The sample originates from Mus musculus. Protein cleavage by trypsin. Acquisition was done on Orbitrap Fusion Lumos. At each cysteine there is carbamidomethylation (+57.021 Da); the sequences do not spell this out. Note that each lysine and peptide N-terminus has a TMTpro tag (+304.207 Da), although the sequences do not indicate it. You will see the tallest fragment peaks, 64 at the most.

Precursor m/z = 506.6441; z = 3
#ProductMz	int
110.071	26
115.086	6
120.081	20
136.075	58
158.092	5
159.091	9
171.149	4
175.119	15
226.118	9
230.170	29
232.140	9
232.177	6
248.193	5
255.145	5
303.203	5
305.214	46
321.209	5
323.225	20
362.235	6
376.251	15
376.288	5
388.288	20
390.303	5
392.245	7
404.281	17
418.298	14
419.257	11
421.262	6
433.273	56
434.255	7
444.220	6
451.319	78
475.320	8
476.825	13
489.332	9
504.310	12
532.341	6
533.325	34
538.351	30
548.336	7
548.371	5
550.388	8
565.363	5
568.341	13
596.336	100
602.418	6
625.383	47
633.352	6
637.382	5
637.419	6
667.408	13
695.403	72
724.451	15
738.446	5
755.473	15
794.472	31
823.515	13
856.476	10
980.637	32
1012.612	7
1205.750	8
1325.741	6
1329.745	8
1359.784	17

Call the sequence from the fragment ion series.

The precursor at m/z 506.6441, charge 3+, has a neutral mass of 1516.910 Da.

y series, C-terminal residue first, counted from water plus a proton (19.018):
y1 451.319: +432.301 = K(+304.21)
y2 538.351: +87.032 = S
y3 625.383: +87.032 = S
y4 724.451: +99.068 = V
y5 823.515: +99.064 = V
MH+ minus the last y ion: 694.40 = residues not identified by this step

b-ion series, N-terminus onward, starting at 1.007 (a proton):
b1 433.273: +432.266 = Q with the terminal +304.21
b2 596.336: +163.063 = Y
b3 695.403: +99.067 = V
b4 794.472: +99.069 = V

Calculated mass 1516.911 Da; matched peptide QYVVVSSK.

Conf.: 0.99
Annotation: y(1) at 451.319 | y(2) at 538.351 | y(3) at 625.383 | y(4) at 724.451 | y(5) at 823.515 | b(1) at 433.273 | b(2) at 596.336 | b(3) at 695.403 | b(4) at 794.472 | a(2) at 568.341 | a(3) at 667.408 | imm. Y at 136.075 | cleaved tag at 305.214